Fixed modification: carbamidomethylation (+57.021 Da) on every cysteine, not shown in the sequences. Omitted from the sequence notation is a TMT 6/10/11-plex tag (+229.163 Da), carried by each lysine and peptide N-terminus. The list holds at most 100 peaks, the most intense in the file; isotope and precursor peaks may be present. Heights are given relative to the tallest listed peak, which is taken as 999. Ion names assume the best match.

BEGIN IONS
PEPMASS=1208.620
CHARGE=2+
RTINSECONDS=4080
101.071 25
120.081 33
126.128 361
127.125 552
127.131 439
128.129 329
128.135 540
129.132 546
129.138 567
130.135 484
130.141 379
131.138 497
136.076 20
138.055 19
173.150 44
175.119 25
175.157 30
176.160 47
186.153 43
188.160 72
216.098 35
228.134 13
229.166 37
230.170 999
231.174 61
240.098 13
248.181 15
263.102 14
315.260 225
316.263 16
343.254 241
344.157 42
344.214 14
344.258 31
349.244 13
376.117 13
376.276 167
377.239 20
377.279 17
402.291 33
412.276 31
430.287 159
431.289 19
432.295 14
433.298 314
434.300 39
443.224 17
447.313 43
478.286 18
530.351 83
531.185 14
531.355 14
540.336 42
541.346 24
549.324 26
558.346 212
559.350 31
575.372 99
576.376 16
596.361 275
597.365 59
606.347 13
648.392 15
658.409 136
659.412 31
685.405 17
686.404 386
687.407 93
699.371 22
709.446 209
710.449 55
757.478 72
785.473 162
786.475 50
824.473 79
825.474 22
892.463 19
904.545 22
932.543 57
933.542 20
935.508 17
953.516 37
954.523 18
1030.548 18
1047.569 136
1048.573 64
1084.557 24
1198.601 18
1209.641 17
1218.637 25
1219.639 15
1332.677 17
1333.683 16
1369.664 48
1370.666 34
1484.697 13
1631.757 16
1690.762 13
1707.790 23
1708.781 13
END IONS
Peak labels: 376.276 = y1+ | 433.298 = y2+ | 596.361 = y3+ | 709.446 = y4+ | 824.473 = y5+ | 953.516 = y6+ | 1084.557 = y7+ | 1198.601 = y8+ | 1369.664 = y10+ | 1484.697 = y11+ | 1631.757 = y12+ | 343.254 = b1+ | 430.287 = b2+ | 558.346 = b3+ | 686.404 = b4+ | 785.473 = b5+ | 932.543 = b6+ | 1047.569 = b7+ | 1218.637 = b9+ | 1332.677 = b10+ | 1707.790 = b13+ | 935.508 = y6-H2O+ | 412.276 = b2-H2O+ | 540.336 = b3-H2O+ | 1030.548 = b7-NH3+ | 1690.762 = b13-NH3+ | 315.260 = a1+ | 402.291 = a2+ | 530.351 = a3+ | 658.409 = a4+ | 757.478 = a5+ | 904.545 = a6+ | 216.098 = int(SQ) | 228.134 = int(QV) | 263.102 = int(FD) | 344.157 = int(SQQ) | 376.117 = int(MED) | 443.224 = int(SQQV) | 101.071 = Q immonium | 120.081 = F immonium | 136.076 = Y immonium | 230.170 = cleaved tag | 126.128 = tag reporter | 127.125 = tag reporter | 127.131 = tag reporter | 128.129 = tag reporter | 128.135 = tag reporter | 129.132 = tag reporter | 129.138 = tag reporter | 130.135 = tag reporter | 130.141 = tag reporter | 131.138 = tag reporter | 231.174 = cleaved tag M+1 | 316.263 = a1+ M+1 | 344.258 = b1+ M+1 | 377.279 = y1+ M+1 | 431.289 = b2+ M+1 | 434.300 = y2+ M+1 | 531.355 = a3+ M+1 | 559.350 = b3+ M+1 | 597.365 = y3+ M+1 | 659.412 = a4+ M+1 | 687.407 = b4+ M+1 | 710.449 = y4+ M+1 | 786.475 = b5+ M+1 | 825.474 = y5+ M+1 | 933.542 = b6+ M+1 | 954.523 = y6+ M+1 | 1048.573 = b7+ M+1 | 1219.639 = b9+ M+1 | 1333.683 = b10+ M+1 | 1370.666 = y10+ M+1 | 1708.781 = b13+ M+1
Best candidate: ISQQVFDGNNMEDIYGK
Confidence: secure, 99%
Molecular formula: C100[13C]8H168N24[15N]2O34S | Protein: Mannose-6-phosphate isomerase (Mpi, Q924M7) | Position in protein: 220-236

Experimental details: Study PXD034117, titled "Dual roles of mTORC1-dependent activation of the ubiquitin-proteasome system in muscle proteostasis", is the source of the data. Sample from Mus musculus. Sample conditions: material: skeletal muscle. The peptides result from digestion with trypsin. The experiment used Q Exactive HF as its mass spectrometer.